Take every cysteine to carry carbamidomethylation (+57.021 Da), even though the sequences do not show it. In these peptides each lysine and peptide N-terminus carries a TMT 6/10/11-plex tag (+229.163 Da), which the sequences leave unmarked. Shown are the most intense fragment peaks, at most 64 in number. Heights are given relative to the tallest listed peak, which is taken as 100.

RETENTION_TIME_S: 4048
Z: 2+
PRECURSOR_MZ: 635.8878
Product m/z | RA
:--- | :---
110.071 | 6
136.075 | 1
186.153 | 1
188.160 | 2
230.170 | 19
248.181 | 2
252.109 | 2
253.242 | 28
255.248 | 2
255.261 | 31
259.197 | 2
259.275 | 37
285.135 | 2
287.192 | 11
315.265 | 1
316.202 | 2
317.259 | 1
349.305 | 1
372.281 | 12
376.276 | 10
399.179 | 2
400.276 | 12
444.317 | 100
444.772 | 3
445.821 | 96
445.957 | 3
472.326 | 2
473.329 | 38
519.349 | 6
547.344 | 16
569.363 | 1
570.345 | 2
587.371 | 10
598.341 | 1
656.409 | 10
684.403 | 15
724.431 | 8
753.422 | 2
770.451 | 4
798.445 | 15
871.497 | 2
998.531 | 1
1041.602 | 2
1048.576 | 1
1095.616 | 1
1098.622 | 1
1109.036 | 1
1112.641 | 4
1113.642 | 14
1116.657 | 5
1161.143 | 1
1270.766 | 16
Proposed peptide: GIFHNPK - 0.99
Elemental formula: C54[13C]8H97N13[15N]2O13
Monoisotopic mass: 1269.7599 Da
Error: +0.9 ppm
Protein match: Arginine kinase (MGAL_10B039074, A0A8B6G3L2)
Location: 225-231
Protein's organism: Mytilus galloprovincialis
Neutral mass: 1269.761 Da
Peak identities:
376.28: y1 +K
473.33: y2 +P
587.37: y3 +N
724.43: y4 +H
871.50: y5 +F
287.19: b1 +G
400.28: b2 +I
547.34: b3 +F
684.40: b4 +H
798.45: b5 +N
569.36: y3-H2O
570.35: y3-NH3
259.20: a1
372.28: a2
519.35: a3
656.41: a4
770.45: a5
1270.77: precursor
399.18: int(FHN)
110.07: immonium H
230.17: cleaved tag

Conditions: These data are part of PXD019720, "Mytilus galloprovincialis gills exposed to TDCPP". Origin (species): Mytilus galloprovincialis. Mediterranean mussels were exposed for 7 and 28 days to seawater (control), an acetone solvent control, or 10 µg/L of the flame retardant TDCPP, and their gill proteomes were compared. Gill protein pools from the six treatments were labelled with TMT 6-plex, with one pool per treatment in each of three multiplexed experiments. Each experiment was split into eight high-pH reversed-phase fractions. The sample: run type: fraction series; material: gills; mixed conditions: control, solvent control (acetone) and TDCPP 10 µg/L at 7 and 28 days; extract: high pH reversed-phase peptide fraction; fraction: fraction 7. The proteins were cleaved with trypsin. Spectra from LTQ Orbitrap Elite.